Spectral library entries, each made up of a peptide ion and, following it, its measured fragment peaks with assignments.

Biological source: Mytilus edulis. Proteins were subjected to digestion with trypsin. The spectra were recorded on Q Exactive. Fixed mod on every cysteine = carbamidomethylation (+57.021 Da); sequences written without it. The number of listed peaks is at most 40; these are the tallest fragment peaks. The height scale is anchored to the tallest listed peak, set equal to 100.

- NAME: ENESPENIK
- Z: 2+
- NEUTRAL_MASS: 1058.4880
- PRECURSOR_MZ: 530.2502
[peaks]
> m/z 84.045: 64 immonium E-H2O
> m/z 84.081: 35 immonium K-NH3
> m/z 86.096: 36 immonium L/I
> m/z 102.055: 64 a1
> m/z 110.071: 14
> m/z 129.102: 41 y1-H2O
> m/z 130.086: 26 y1-NH3
> m/z 147.112: 37 y1
> m/z 155.081: 17
> m/z 171.076: 17
> m/z 175.118: 25
> m/z 181.060: 21
> m/z 189.086: 15
> m/z 199.070: 17
> m/z 209.055: 21
> m/z 226.081: 46 b2-H2O
> m/z 227.102: 20
> m/z 244.092: 20 b2
> m/z 260.194: 14 y2
> m/z 268.092: 16
> m/z 270.144: 25
> m/z 300.670: 22 y5++
> m/z 338.096: 20
> m/z 341.144: 53 int(PEN)
> m/z 374.238: 29 y3
> m/z 379.124: 38
> m/z 407.117: 13
> m/z 426.234: 20
> m/z 428.176: 12 int(NESP)
> m/z 454.228: 12 int(PENI)
> m/z 459.300: 16
> m/z 572.388: 29
> m/z 591.273: 14
> m/z 600.333: 100 y5
> m/z 687.365: 39 y6
> m/z 700.443: 31
> m/z 758.411: 30
> m/z 771.481: 51
> m/z 785.394: 17
> m/z 816.409: 20 y7
P(correct): 99%

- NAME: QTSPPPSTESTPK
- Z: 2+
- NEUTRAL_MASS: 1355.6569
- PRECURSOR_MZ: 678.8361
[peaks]
> m/z 110.072: 55
> m/z 115.742: 7
> m/z 126.055: 8
> m/z 140.071: 10
> m/z 147.113: 8 y1
> m/z 157.097: 8 int(SP-CO)
> m/z 184.108: 10
> m/z 185.092: 27 int(SP)
> m/z 195.076: 7
> m/z 212.102: 25 b2-H2O
> m/z 226.155: 6 y2-H2O
> m/z 230.113: 22 b2
> m/z 236.741: 7
> m/z 244.165: 33 y2
> m/z 262.150: 9
> m/z 281.124: 9
> m/z 299.134: 28 b3-H2O
> m/z 317.144: 11 b3
> m/z 322.188: 8
> m/z 357.177: 10
> m/z 399.438: 9
> m/z 423.714: 24 y8++
> m/z 428.211: 13
> m/z 472.239: 52 y9++
> m/z 520.767: 53 y10++
> m/z 537.276: 42
> m/z 565.275: 67
> m/z 589.753: 10
> m/z 669.828: 15 precursor-H2O++
> m/z 846.420: 51 y8
> m/z 847.414: 9
> m/z 943.475: 100 y9
> m/z 1040.532: 59 y10
> m/z 1074.957: 8
> m/z 1101.171: 8
> m/z 1127.549: 37 y11
> m/z 1142.639: 13
> m/z 1178.508: 11
> m/z 1179.489: 12
> m/z 1377.176: 8
P(correct): 99%

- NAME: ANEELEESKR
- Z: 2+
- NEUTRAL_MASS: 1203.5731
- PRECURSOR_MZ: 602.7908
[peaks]
> m/z 84.044: 14 immonium E-H2O
> m/z 84.081: 16 immonium K-NH3
> m/z 86.096: 18 immonium L/I
> m/z 101.071: 14
> m/z 102.055: 24 immonium E
> m/z 129.065: 14
> m/z 129.102: 25
> m/z 130.049: 7
> m/z 141.065: 29
> m/z 147.111: 12
> m/z 158.092: 13 a2
> m/z 169.060: 27 b2-NH3
> m/z 175.118: 43 y1
> m/z 186.086: 58 b2
> m/z 216.096: 9 int(NE-CO)
> m/z 240.097: 18
> m/z 244.091: 17 int(NE)
> m/z 258.144: 15
> m/z 259.091: 14 int(EE)
> m/z 276.153: 12
> m/z 298.102: 22 b3-NH3
> m/z 315.129: 24 b3
> m/z 381.138: 9
> m/z 390.243: 27 y3
> m/z 399.149: 8
> m/z 427.144: 9 b4-NH3
> m/z 501.247: 18 y8-H2O++
> m/z 510.249: 11 y8++
> m/z 519.285: 46 y4
> m/z 567.273: 8 y9++
> m/z 630.320: 10 y5-H2O
> m/z 633.313: 9
> m/z 648.327: 79 y5
> m/z 761.412: 100 y6
> m/z 872.437: 10 y7-H2O
> m/z 890.452: 57 y7
> m/z 929.425: 8
> m/z 947.480: 13
> m/z 1001.479: 11 y8-H2O
> m/z 1019.494: 50 y8
P(correct): 99%

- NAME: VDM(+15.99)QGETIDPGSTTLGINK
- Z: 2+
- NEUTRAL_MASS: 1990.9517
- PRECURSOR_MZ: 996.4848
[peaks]
> m/z 226.118: 3
> m/z 261.155: 23 y2
> m/z 263.068: 9 int(DM(+15.99))
> m/z 276.100: 12 int(M(+15.99)Q)
> m/z 325.152: 3
> m/z 362.137: 13 b3
> m/z 379.163: 7
> m/z 391.127: 9 int(DM(+15.99)Q)
> m/z 426.197: 4 b4-CH4SO
> m/z 431.260: 27 y4
> m/z 483.210: 3
> m/z 490.197: 4 b4
> m/z 544.343: 11 y5
> m/z 547.217: 4 b5
> m/z 596.304: 5
> m/z 614.314: 3
> m/z 644.292: 4
> m/z 645.388: 9 y6
> m/z 661.239: 3
> m/z 685.394: 9
> m/z 727.401: 5
> m/z 746.434: 5 y7
> m/z 759.295: 8 b7-H2O
> m/z 777.295: 3 b7
> m/z 842.428: 11
> m/z 859.457: 4
> m/z 952.549: 3
> m/z 969.529: 4 y10-H2O
> m/z 970.522: 4 y10-NH3
> m/z 987.546: 100 y10
> m/z 988.358: 3
> m/z 1102.571: 31 y11
> m/z 1215.640: 4 y12
> m/z 1216.641: 4 y12 M+1
> m/z 1266.288: 3
> m/z 1316.697: 15 y13
> m/z 1446.738: 5
> m/z 1502.757: 8 y15
> m/z 1503.787: 11
> m/z 1504.758: 10
P(correct): 99%

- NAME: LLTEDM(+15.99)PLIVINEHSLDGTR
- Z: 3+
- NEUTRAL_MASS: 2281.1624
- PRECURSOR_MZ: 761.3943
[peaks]
> m/z 159.091: 22
> m/z 173.128: 20 int(SL-CO)
> m/z 175.118: 19 y1
> m/z 182.044: 18
> m/z 183.149: 25 int(PL-CO)
> m/z 199.180: 75 a2
> m/z 201.122: 32 int(SL)
> m/z 203.102: 24 int(TE-CO)
> m/z 211.144: 38 int(PL)
> m/z 215.138: 15 int(LT)
> m/z 227.174: 36 b2
> m/z 231.097: 25 int(TE)
> m/z 263.069: 21 int(DM(+15.99))
> m/z 324.226: 27 int(PLI)
> m/z 333.187: 73 y3
> m/z 346.124: 34 int(TED)
> m/z 374.100: 17
> m/z 423.296: 17 int(PLIV)
> m/z 605.318: 19
> m/z 620.817: 15 y11++
> m/z 648.332: 47 y6
> m/z 666.303: 20
> m/z 782.425: 39 y14++
> m/z 782.926: 51 y14++ M+1
> m/z 785.388: 57 y7
> m/z 874.496: 29
> m/z 875.487: 15
> m/z 914.435: 24 y8
> m/z 996.500: 17
> m/z 1022.486: 15
> m/z 1028.474: 76 y9
> m/z 1137.517: 15
> m/z 1141.557: 74 y10
> m/z 1179.584: 25
> m/z 1181.551: 15
> m/z 1240.620: 100 y11
> m/z 1259.597: 14
> m/z 1353.715: 44 y12
> m/z 1466.788: 16 y13
> m/z 1563.827: 40 y14
P(correct): 99%

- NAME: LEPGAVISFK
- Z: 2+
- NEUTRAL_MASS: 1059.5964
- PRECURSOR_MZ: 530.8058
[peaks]
> m/z 74.060: 9
> m/z 84.045: 9 immonium E-H2O
> m/z 84.081: 16 immonium K-NH3
> m/z 86.097: 100 immonium L/I
> m/z 101.071: 8
> m/z 102.055: 8 immonium E
> m/z 110.071: 22
> m/z 120.081: 17 immonium F
> m/z 129.102: 17 y1-H2O
> m/z 130.086: 8 y1-NH3
> m/z 136.076: 9
> m/z 145.097: 28
> m/z 147.112: 13 y1
> m/z 155.081: 8 int(PG)
> m/z 159.091: 32
> m/z 173.092: 7
> m/z 175.118: 10
> m/z 187.143: 7
> m/z 215.138: 30 a2
> m/z 226.118: 10 int(PGA)
> m/z 243.133: 14 b2
> m/z 254.149: 12
> m/z 258.145: 10
> m/z 276.154: 8
> m/z 297.191: 8
> m/z 322.154: 6
> m/z 325.186: 12 int(PGAV)
> m/z 360.198: 8
> m/z 381.213: 10 y3
> m/z 409.741: 29 y8++
> m/z 473.283: 14
> m/z 474.276: 6
> m/z 494.294: 9 y4
> m/z 538.248: 8
> m/z 659.360: 29
> m/z 701.314: 10
> m/z 721.420: 23 y7
> m/z 788.403: 24
> m/z 818.475: 22 y8
> m/z 887.387: 7
P(correct): 99%